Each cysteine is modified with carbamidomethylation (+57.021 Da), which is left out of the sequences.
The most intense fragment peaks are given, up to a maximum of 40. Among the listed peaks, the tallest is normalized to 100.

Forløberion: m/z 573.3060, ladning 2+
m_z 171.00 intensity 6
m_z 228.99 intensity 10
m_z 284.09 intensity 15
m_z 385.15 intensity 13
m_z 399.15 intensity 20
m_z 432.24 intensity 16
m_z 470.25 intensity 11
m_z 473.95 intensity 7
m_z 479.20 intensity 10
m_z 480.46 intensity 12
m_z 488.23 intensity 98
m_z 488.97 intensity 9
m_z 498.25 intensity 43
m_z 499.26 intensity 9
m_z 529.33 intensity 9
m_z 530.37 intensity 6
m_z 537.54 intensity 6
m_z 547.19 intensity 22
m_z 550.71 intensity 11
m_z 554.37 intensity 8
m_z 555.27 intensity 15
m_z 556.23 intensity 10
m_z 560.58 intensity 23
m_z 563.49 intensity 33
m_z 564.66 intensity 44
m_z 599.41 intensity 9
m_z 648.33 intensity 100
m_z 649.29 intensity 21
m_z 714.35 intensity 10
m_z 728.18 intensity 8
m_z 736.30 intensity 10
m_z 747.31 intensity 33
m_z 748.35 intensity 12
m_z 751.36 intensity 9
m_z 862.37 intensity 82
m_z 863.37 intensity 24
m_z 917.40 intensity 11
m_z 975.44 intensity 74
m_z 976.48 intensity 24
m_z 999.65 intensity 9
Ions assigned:
y4: 432.24
y5 +D: 547.19
y6 +T: 648.33
y7 +V: 747.31
y8 +D: 862.37
y9 +I: 975.44
y9²⁺: 488.23
y10²⁺ +V: 537.54
b2 +AV: 171.00
b3 +I: 284.09
b4 +D: 399.15
b5 +V: 498.25
b6 +T: 599.41
b7 +D: 714.35
y9-H2O²⁺: 479.20
a5: 470.25
prec-H2O²⁺: 564.66
b5+i: 499.26
y6+i: 649.29
y7+i: 748.35
y8+i: 863.37
y9+i: 976.48
Proposed sequence: AVIDVTDN(deam)GLK
Chance of being right: 95%
Calculated mass: 1144.5976 Da | Share of listed intensity explained: 76% | Bonds covered: 7 of 10 | Protein's organism: Thermaerobacillus caldiproteolyticus | Stretches of unproven order: N8-K11

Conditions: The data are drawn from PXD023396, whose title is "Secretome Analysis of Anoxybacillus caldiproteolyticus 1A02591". The sample analysed here came from Thermaerobacillus caldiproteolyticus. Secreted proteases of a thermophilic deep-sea hydrothermal vent bacterium were surveyed to understand its role in organic nitrogen degradation. The strain was grown in casein medium and the culture supernatant proteome was analysed in a single run. Sample conditions: strain: 1A02591; material: culture supernatant (secretome); medium: casein medium (0.3% casein, 0.2% yeast extract, artificial seawater, pH 7.5); time: 12 h growth at 55°C; extract: TCA/acetone precipitated proteins, trypsin digest; genome: JAEILW000000000. Protein cleavage by trypsin. Instrument and fragmentation method: LTQ Orbitrap Elite, CID. Fragment masses are of low resolution, good to about 0.5 m/z.